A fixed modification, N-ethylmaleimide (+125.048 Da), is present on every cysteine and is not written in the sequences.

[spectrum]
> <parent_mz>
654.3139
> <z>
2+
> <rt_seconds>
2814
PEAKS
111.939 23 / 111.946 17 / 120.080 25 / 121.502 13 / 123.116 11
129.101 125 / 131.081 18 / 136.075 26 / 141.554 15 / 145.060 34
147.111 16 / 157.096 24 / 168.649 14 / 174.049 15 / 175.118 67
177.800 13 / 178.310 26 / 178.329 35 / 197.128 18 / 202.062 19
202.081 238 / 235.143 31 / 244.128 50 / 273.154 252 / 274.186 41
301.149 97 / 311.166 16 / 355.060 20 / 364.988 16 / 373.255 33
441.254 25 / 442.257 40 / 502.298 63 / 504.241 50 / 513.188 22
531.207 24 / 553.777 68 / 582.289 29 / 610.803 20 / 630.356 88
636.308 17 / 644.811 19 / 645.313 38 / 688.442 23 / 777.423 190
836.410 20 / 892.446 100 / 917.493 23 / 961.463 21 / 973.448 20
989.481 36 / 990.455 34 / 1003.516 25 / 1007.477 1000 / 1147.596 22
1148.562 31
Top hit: SGGVN[Deamidated]DFQEVVR (99%)
Modifications: deamidation on N5 | Calculated mass: 1306.6153 Da | Mass error: -1.6 ppm | Stretches of unproven order: none
What each peak is: y_8 1007.477 | a_4 273.154 | b_3 202.081 | y_6 777.423 | int GV-CO 129.101 | y_7 892.446 | b_4 301.149 | y_5 630.356 | y_9(2+) 553.777 | y_1 175.118 | y_4 502.298 | y_8(2+) 504.241 | y_2 274.186 | precursor-H2O(2+) 645.313 | y_8-H2O 989.481 | b_2 145.060 | y_8-NH3 990.455 | y_3 373.255 | y_10(2+) 582.289 | Imm-F 120.080 | int GV 157.096 | b_6 531.207 | b_6-H2O 513.188 | y_11(2+) 610.803

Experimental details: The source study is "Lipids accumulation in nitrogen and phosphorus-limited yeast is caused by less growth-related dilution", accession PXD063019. Organisms in this study: Yarrowia lipolytica and Rhodotorula toruloides. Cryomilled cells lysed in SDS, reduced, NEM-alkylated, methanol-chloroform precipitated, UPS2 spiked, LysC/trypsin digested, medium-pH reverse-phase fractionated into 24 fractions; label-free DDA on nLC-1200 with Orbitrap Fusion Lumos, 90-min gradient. Sample details: strain: IFO0880; material: cells; method: label-free data-dependent acquisition, Orbitrap Fusion Lumos. Proteins were proteolysed with trypsin. Peptide fragmentation: HCD.